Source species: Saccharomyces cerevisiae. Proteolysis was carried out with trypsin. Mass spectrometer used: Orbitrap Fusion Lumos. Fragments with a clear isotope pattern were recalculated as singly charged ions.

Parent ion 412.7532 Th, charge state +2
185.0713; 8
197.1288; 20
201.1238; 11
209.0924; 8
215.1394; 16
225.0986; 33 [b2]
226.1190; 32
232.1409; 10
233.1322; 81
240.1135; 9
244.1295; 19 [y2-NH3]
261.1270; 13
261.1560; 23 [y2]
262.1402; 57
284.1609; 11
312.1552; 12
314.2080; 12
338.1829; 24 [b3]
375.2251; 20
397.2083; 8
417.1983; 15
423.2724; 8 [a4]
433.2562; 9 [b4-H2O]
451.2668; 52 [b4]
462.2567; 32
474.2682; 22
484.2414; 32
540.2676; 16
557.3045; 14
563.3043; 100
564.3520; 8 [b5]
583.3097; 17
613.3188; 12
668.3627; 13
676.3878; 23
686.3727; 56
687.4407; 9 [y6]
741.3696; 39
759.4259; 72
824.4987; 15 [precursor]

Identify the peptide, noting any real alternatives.
HSLLINK, 99%

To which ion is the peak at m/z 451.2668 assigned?
The identity of the m/z 451.2668 peak is b4: the first 4 residues (HSLL), charge 1+.

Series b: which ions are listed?
b2, b3, b4 and b5.

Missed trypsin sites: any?
None.

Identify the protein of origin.
RHO GTPase-activating protein RGD1 (RGD1, P38339), residues 309 to 315.